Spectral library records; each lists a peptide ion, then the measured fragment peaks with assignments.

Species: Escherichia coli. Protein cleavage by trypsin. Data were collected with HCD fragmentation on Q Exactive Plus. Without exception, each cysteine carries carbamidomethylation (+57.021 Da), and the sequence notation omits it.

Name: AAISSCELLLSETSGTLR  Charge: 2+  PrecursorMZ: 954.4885
MZ=159.414|INT=4
MZ=169.096|INT=6
MZ=175.118|INT=9 [y1]
MZ=201.086|INT=7
MZ=201.123|INT=5 [internal IS]
MZ=215.138|INT=7 [internal TL]
MZ=215.815|INT=3
MZ=240.134|INT=6
MZ=244.166|INT=5
MZ=256.164|INT=6 [b3]
MZ=272.124|INT=21
MZ=288.203|INT=7 [y2]
MZ=298.177|INT=4
MZ=311.171|INT=5
MZ=315.167|INT=4
MZ=343.160|INT=4
MZ=343.198|INT=5 [b4]
MZ=446.270|INT=5 [y4]
MZ=511.255|INT=4
MZ=523.423|INT=4
MZ=533.304|INT=8 [y5]
MZ=559.216|INT=5
MZ=634.354|INT=21 [y6]
MZ=690.309|INT=9
MZ=719.309|INT=8 [b7]
MZ=759.370|INT=4
MZ=763.396|INT=22 [y7]
MZ=775.403|INT=7
MZ=783.905|INT=5
MZ=803.393|INT=5
MZ=814.389|INT=5
MZ=819.396|INT=16
MZ=820.401|INT=18
MZ=832.395|INT=19 [b8]
MZ=850.427|INT=100 [y8]
MZ=874.439|INT=5 [y16-H2O^2+]
MZ=877.496|INT=6
MZ=941.485|INT=26
MZ=942.505|INT=14
MZ=945.473|INT=24 [b9]
MZ=946.493|INT=6 [y9-NH3]
MZ=963.510|INT=78 [y9]
MZ=974.446|INT=5
MZ=1076.588|INT=54 [y10]
MZ=1189.681|INT=22 [y11]
MZ=1225.650|INT=6
MZ=1318.721|INT=19 [y12]
MZ=1404.698|INT=5
MZ=1478.739|INT=18 [y13]
MZ=1565.793|INT=26 [y14]
MZ=1652.819|INT=16 [y15]
MZ=1653.847|INT=5
Conf.: 0.99

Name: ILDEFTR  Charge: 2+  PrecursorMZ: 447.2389
MZ=69.071|INT=5
MZ=70.066|INT=8
MZ=72.081|INT=15
MZ=73.047|INT=8
MZ=74.061|INT=3 [T immonium]
MZ=84.045|INT=3 [E-H2O immonium]
MZ=84.081|INT=11
MZ=86.097|INT=100 [L/I immonium]
MZ=86.101|INT=2
MZ=87.056|INT=2
MZ=96.819|INT=3
MZ=102.055|INT=1 [E immonium]
MZ=104.053|INT=1
MZ=110.071|INT=6
MZ=120.081|INT=16 [F immonium]
MZ=129.102|INT=18
MZ=130.086|INT=3
MZ=131.081|INT=3
MZ=136.076|INT=7
MZ=143.118|INT=6
MZ=147.113|INT=6
MZ=149.024|INT=1
MZ=149.045|INT=4
MZ=157.133|INT=1
MZ=159.077|INT=2
MZ=159.092|INT=9
MZ=175.118|INT=5 [y1]
MZ=177.102|INT=1
MZ=183.112|INT=1
MZ=185.165|INT=1
MZ=199.181|INT=23 [a2]
MZ=200.139|INT=2
MZ=201.123|INT=10 [internal LD-CO]
MZ=219.113|INT=1
MZ=227.176|INT=4 [b2]
MZ=229.117|INT=4 [internal LD]
MZ=233.165|INT=3
MZ=235.119|INT=1
MZ=249.159|INT=1
MZ=252.109|INT=3
MZ=276.166|INT=8 [y2]
MZ=341.019|INT=3
MZ=341.216|INT=2
MZ=343.015|INT=16
MZ=359.029|INT=3
MZ=360.028|INT=1
MZ=361.025|INT=11
MZ=365.192|INT=2
MZ=391.194|INT=1
MZ=423.236|INT=2 [y3]
MZ=431.086|INT=1
MZ=464.259|INT=1
MZ=482.269|INT=2
MZ=535.297|INT=4
MZ=552.284|INT=3 [y4]
MZ=619.301|INT=1
MZ=667.303|INT=8 [y5]
Conf.: 0.99

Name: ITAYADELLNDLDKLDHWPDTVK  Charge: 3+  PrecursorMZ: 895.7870
MZ=185.129|INT=8
MZ=187.144|INT=81 [a2]
MZ=197.129|INT=90 [b2-H2O]
MZ=207.112|INT=29 [internal AY-CO]
MZ=215.139|INT=63 [b2]
MZ=218.151|INT=6
MZ=223.145|INT=8
MZ=226.081|INT=11
MZ=234.122|INT=7
MZ=235.107|INT=25 [internal AY]
MZ=243.133|INT=9 [internal EL]
MZ=244.091|INT=23
MZ=244.165|INT=29
MZ=251.149|INT=11
MZ=262.152|INT=8
MZ=268.165|INT=100 [b3-H2O]
MZ=272.116|INT=6
MZ=284.653|INT=6
MZ=284.683|INT=6
MZ=286.177|INT=12 [b3]
MZ=314.135|INT=6 [internal PDT]
MZ=316.117|INT=7
MZ=336.155|INT=22 [internal TAY]
MZ=347.229|INT=30 [y3]
MZ=348.078|INT=6
MZ=350.135|INT=7 [internal YAD]
MZ=361.150|INT=7
MZ=389.143|INT=12
MZ=407.196|INT=8
MZ=418.054|INT=6
MZ=421.175|INT=6
MZ=421.245|INT=13 [a4]
MZ=428.293|INT=6
MZ=449.240|INT=9 [b4]
MZ=518.189|INT=13
MZ=522.218|INT=8
MZ=536.195|INT=22
MZ=559.308|INT=66 [y5]
MZ=631.271|INT=11
MZ=650.276|INT=7
MZ=703.412|INT=7
MZ=704.406|INT=9
MZ=727.383|INT=6 [y6-H2O]
MZ=745.388|INT=23 [y6]
MZ=773.877|INT=7
MZ=789.938|INT=8
MZ=800.722|INT=10 [y20^3+]
MZ=824.746|INT=12
MZ=831.464|INT=37
MZ=848.416|INT=31 [y14^2+]
MZ=858.431|INT=10
MZ=872.919|INT=7
MZ=882.444|INT=34 [y7]
MZ=886.927|INT=10
MZ=902.980|INT=15
MZ=903.482|INT=25
MZ=904.958|INT=15 [y15^2+]
MZ=905.462|INT=27 [y15^2+ isotope]
MZ=944.551|INT=11
MZ=946.502|INT=8
MZ=953.497|INT=35
MZ=961.497|INT=13 [y16^2+]
MZ=987.503|INT=8
MZ=997.468|INT=12 [y8]
MZ=1017.022|INT=9 [y17-H2O^2+]
MZ=1017.508|INT=11 [y17-NH3^2+]
MZ=1019.019|INT=41
MZ=1026.019|INT=13 [y17^2+]
MZ=1075.546|INT=12
MZ=1076.074|INT=13
MZ=1080.545|INT=9
MZ=1083.532|INT=49 [y18^2+]
MZ=1110.039|INT=9 [y19-H2O^2+]
MZ=1110.547|INT=24 [y9]
MZ=1113.585|INT=10
MZ=1119.048|INT=83 [y19^2+]
MZ=1133.577|INT=9
MZ=1140.576|INT=8
MZ=1171.581|INT=8
MZ=1200.587|INT=45 [y20^2+]
MZ=1227.600|INT=8 [y21-NH3^2+]
MZ=1236.099|INT=65 [y21^2+]
MZ=1237.079|INT=24
MZ=1286.629|INT=25 [y22^2+]
MZ=1696.827|INT=9
MZ=1912.878|INT=11
MZ=2133.718|INT=7
Conf.: 0.99